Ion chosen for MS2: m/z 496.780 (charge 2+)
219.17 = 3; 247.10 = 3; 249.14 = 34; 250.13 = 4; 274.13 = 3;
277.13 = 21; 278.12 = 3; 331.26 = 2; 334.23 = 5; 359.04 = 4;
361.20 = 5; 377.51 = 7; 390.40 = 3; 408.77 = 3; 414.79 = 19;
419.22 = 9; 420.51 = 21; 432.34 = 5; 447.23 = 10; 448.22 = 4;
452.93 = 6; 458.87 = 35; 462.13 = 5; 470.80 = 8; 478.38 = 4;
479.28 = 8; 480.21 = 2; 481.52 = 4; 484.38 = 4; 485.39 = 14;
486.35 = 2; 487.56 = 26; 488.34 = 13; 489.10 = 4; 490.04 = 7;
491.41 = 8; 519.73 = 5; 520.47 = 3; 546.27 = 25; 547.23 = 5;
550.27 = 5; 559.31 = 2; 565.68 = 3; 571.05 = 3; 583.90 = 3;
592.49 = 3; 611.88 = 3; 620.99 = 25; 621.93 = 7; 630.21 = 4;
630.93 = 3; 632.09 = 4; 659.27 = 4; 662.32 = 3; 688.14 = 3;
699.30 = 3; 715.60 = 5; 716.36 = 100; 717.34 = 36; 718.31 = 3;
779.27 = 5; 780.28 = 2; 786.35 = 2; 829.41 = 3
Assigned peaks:
| m/z | ion |
|---|---|
| 249.14 | a2 |
| 274.13 | y2 |
| 277.13 | b2 |
| 334.23 | b3 |
| 361.20 | y3 |
| 419.22 | a4 |
| 447.23 | b4 |
| 448.22 | b4 isotope |
| 487.56 | parent-H2O^2 |
| 546.27 | y5 |
| 547.23 | y5 isotope |
| 659.27 | y6 |
| 716.36 | y7 |
| 717.34 | y7 isotope |
| 829.41 | y8 |
Leading candidate: YLGINASVR
Conf.: firm
Modifications: none; Calculated mass: 991.5451 Da; Bond coverage: 6 of 8; Order not fixed by the main ion series: N5-A6, V8-R9

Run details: Sample origin: Ceratopteris richardii. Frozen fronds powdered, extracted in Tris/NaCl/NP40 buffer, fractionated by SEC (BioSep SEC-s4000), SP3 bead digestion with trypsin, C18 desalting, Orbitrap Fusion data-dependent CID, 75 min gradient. Sample conditions: run type: fraction series; material: frond extract; extract: native extract, size exclusion chromatography. Digestion enzyme: trypsin. Spectra were acquired on Orbitrap Fusion. Fragment m/z values are accurate only to about 0.5.